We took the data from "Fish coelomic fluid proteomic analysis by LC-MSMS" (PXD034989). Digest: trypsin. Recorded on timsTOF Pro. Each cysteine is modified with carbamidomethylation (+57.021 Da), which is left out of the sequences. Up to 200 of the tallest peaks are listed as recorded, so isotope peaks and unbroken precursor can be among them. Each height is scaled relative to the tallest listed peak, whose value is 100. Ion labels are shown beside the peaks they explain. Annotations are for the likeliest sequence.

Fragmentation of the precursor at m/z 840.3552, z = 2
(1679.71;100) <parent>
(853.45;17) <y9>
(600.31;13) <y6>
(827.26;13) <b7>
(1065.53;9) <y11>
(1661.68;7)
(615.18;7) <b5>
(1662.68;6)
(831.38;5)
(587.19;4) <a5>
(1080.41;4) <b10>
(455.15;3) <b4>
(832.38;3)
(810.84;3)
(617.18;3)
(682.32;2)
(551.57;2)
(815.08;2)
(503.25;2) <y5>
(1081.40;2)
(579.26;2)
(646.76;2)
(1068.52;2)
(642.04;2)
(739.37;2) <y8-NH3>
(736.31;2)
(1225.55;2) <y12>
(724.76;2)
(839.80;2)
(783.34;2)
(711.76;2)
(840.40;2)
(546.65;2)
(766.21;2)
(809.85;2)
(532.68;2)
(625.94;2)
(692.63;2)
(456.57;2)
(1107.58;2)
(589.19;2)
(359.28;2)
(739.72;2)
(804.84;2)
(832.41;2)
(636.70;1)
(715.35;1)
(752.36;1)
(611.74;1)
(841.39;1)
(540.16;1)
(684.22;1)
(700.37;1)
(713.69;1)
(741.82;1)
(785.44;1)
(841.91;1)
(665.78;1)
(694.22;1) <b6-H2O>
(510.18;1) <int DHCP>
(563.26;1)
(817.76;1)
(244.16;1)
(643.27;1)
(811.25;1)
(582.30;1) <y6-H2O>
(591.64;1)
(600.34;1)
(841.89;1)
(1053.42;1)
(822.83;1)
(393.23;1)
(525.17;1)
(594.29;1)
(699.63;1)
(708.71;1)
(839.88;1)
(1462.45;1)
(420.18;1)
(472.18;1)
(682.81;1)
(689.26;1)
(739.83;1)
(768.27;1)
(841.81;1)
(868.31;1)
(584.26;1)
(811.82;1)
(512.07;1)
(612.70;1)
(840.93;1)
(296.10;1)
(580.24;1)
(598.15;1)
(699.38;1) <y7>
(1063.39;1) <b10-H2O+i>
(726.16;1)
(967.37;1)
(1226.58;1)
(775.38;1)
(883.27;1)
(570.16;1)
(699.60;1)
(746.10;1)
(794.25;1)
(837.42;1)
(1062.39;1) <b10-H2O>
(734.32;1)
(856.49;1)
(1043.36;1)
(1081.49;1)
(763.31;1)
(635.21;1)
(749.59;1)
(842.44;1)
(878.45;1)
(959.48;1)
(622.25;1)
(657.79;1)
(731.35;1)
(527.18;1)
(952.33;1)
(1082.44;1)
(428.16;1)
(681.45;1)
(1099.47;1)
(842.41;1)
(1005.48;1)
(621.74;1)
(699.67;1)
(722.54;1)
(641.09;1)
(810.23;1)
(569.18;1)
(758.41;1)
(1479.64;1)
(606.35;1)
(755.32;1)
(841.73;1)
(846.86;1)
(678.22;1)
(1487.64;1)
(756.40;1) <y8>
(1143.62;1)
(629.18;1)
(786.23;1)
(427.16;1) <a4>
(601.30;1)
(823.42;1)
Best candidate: DSDHCPDPGVPPGSSR
Probability: 90%
Close rivals: n/a
PTMs: only the fixed ones | Calculated mass: 1678.7005 Da | Precursor error: -2.8 ppm | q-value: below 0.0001 | Residues the ladder does not order: D1-H4, P6-D7, P12-R16